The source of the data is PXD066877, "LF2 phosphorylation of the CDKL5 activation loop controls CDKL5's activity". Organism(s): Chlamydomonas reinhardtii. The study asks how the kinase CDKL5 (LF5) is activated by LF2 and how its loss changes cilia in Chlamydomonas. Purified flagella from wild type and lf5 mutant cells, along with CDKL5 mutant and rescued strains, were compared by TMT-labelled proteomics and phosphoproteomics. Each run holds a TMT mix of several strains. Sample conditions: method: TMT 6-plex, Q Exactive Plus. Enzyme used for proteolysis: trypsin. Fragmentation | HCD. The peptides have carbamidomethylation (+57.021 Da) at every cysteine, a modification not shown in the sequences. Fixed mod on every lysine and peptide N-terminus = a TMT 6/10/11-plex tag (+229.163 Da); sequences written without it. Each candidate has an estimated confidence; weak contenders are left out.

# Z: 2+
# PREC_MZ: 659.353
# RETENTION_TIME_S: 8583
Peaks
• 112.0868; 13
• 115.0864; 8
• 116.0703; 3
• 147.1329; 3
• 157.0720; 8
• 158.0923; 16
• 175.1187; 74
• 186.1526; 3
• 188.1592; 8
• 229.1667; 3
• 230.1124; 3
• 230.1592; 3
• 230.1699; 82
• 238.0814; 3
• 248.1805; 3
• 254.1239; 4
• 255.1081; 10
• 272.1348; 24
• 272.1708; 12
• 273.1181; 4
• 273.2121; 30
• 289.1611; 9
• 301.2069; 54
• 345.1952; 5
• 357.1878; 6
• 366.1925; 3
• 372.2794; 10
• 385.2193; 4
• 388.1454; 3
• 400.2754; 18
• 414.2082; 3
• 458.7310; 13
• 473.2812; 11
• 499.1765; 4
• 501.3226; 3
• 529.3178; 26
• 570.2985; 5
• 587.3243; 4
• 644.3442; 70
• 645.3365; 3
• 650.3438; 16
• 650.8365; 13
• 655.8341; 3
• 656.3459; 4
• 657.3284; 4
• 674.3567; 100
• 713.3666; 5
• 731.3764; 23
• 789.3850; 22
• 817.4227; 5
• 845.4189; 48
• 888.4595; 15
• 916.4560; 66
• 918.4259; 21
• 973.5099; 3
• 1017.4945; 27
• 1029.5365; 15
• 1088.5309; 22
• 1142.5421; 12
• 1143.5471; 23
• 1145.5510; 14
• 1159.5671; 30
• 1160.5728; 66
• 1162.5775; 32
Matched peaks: y1 +R at 175.1187; y2 +N at 289.1611; y4 +AI at 473.2812; y5 +N at 587.3243; y6 +S at 674.3567; y7 +D at 789.3850; y8 +E at 918.4259; y9 +V at 1017.4945; b1 +A at 301.2069; b2 +V at 400.2754; b3 +E at 529.3178; b4 +D at 644.3442; b5 +S at 731.3764; b6 +N at 845.4189; b7 +A at 916.4560; b8 +I at 1029.5365; y1-NH3 at 158.0923; y2-NH3 at 272.1348; y3-NH3 at 385.2193; y5-NH3 at 570.2985; y6-H2O at 656.3459; y6-NH3 at 657.3284; b5-H2O at 713.3666; a1 at 273.2121; a2 at 372.2794; a3 at 501.3226; a6 at 817.4227; a7 at 888.4595; prec-H2O++ at 650.3438; prec-NH3++ at 650.8365; int. SNA-H2O at 255.1081; int. SNA at 273.1181; int. DSNA at 388.1454; R-NH3 immonium at 112.0868; cleaved tag at 230.1699
Best hit: AVEDSNAINR, 99%
Share of listed intensity explained: 74% | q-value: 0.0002 | Source protein: PAS domain-containing protein (CHLRE_17g698903v5, A0A2K3CNT5) | Taxon: Chlamydomonas reinhardtii | Observed mass: 1316.691 Da